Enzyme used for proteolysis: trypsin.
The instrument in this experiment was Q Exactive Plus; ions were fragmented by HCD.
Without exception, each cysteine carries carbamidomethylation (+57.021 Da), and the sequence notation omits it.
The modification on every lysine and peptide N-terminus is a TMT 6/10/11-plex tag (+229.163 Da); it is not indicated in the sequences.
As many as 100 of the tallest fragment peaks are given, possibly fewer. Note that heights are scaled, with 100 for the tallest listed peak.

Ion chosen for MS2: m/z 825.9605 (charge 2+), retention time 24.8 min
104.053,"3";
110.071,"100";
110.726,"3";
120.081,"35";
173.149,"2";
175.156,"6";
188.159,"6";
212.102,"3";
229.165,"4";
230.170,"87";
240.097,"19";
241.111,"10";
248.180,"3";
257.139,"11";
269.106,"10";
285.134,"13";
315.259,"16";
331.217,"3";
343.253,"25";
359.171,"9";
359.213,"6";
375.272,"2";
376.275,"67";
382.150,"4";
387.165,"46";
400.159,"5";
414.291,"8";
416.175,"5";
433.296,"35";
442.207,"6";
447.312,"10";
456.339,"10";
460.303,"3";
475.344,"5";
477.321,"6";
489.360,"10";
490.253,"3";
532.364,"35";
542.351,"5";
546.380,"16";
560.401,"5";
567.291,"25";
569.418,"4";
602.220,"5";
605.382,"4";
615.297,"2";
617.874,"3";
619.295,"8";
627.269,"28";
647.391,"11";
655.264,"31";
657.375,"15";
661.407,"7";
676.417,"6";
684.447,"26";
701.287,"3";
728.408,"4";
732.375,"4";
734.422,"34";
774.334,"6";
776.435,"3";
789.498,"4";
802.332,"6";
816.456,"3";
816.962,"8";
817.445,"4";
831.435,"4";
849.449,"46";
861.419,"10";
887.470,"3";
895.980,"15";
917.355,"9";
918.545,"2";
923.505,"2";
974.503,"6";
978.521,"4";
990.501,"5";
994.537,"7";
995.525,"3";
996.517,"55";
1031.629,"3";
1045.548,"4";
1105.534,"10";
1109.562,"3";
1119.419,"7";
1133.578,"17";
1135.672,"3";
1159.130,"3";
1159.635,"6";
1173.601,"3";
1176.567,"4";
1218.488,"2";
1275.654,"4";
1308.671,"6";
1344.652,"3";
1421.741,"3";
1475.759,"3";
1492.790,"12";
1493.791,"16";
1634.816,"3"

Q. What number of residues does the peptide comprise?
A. A total of 11 residues.

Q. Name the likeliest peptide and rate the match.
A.
* IAQDAFDDAVK (99%)

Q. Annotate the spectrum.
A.
m/z 120.081: immonium F
m/z 230.170: intact tag
m/z 315.259: a1
m/z 343.253: b1
m/z 376.275: y1
m/z 414.291: b2
m/z 475.344: y2
m/z 542.351: b3
m/z 546.380: y3
m/z 657.375: b4
m/z 661.407: y4
m/z 728.408: b5
m/z 776.435: y5
m/z 816.962: prec-H2O 2+
m/z 817.445: prec-NH3 2+
m/z 923.505: y6
m/z 990.501: b7
m/z 994.537: y7
m/z 1105.534: b8
m/z 1109.562: y8
m/z 1176.567: b9
m/z 1275.654: b10
m/z 1308.671: y10

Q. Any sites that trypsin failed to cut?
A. Missed sites: 0.

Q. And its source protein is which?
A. Formin like 2 (FMNL2, A0A8V0Y6K9), residues 949 to 959.